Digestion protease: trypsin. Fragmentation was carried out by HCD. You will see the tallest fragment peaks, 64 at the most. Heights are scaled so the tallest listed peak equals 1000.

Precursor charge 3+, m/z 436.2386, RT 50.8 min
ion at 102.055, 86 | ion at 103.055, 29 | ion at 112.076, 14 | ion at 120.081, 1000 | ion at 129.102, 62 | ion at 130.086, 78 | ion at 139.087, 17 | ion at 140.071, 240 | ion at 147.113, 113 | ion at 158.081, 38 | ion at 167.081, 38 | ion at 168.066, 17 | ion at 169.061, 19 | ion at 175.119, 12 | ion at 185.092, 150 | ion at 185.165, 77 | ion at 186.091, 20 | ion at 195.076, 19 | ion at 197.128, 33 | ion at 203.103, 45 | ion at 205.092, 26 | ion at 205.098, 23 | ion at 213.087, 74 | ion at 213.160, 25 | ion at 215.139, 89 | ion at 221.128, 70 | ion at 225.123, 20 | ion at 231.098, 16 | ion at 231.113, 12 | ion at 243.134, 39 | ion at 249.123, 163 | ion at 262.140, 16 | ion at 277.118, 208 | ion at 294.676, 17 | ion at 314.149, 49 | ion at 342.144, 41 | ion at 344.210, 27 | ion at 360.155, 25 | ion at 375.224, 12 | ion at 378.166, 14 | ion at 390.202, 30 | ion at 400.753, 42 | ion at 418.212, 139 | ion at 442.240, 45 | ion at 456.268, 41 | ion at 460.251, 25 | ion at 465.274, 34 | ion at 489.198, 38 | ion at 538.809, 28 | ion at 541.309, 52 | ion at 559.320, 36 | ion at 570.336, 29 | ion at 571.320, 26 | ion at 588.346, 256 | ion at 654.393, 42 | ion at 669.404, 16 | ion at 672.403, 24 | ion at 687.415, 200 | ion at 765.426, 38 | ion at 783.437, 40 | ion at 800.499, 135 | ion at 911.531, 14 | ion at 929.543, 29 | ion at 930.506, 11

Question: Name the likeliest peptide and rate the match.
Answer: ETFELVGRLDK
Reliability: very strong

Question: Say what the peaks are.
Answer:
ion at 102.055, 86 [a1] | ion at 103.055, 29 [none] | ion at 112.076, 14 [none] | ion at 120.081, 1000 [Imm-F] | ion at 129.102, 62 [y1-H2O] | ion at 130.086, 78 [y1-NH3] | ion at 139.087, 17 [none] | ion at 140.071, 240 [none] | ion at 147.113, 113 [y1] | ion at 158.081, 38 [none] | ion at 167.081, 38 [none] | ion at 168.066, 17 [none] | ion at 169.061, 19 [none] | ion at 175.119, 12 [none] | ion at 185.092, 150 [none] | ion at 185.165, 77 [int(LV-CO)] | ion at 186.091, 20 [none] | ion at 195.076, 19 [none] | ion at 197.128, 33 [none] | ion at 203.103, 45 [a2] | ion at 205.092, 26 [none] | ion at 205.098, 23 [none] | ion at 213.087, 74 [b2-H2O] | ion at 213.160, 25 [int(LV)] | ion at 215.139, 89 [int(EL-CO)] | ion at 221.128, 70 [int(TF-CO)] | ion at 225.123, 20 [int(EL-H2O)] | ion at 231.098, 16 [b2] | ion at 231.113, 12 [int(TF-H2O)] | ion at 243.134, 39 [int(EL)] | ion at 249.123, 163 [int(TF)] | ion at 262.140, 16 [y2] | ion at 277.118, 208 [int(FE)] | ion at 294.676, 17 [y5++] | ion at 314.149, 49 [none] | ion at 342.144, 41 [none] | ion at 344.210, 27 [y6++] | ion at 360.155, 25 [b3-H2O] | ion at 375.224, 12 [y3] | ion at 378.166, 14 [b3] | ion at 390.202, 30 [int(FEL)] | ion at 400.753, 42 [y7++] | ion at 418.212, 139 [none] | ion at 442.240, 45 [int(GRLD)] | ion at 456.268, 41 [y8-H2O++] | ion at 460.251, 25 [none] | ion at 465.274, 34 [y8++] | ion at 489.198, 38 [b4-H2O] | ion at 538.809, 28 [y9++] | ion at 541.309, 52 [none] | ion at 559.320, 36 [none] | ion at 570.336, 29 [y5-H2O] | ion at 571.320, 26 [y5-NH3] | ion at 588.346, 256 [y5] | ion at 654.393, 42 [none] | ion at 669.404, 16 [y6-H2O] | ion at 672.403, 24 [none] | ion at 687.415, 200 [y6] | ion at 765.426, 38 [none] | ion at 783.437, 40 [none] | ion at 800.499, 135 [y7] | ion at 911.531, 14 [y8-H2O] | ion at 929.543, 29 [y8] | ion at 930.506, 11 [none]

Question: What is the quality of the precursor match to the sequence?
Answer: m/z calculated: 436.2382. Resulting error: +0.8 ppm.

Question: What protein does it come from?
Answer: Zinc finger protein 189 (ZNF189, O75820), residues 99 to 109.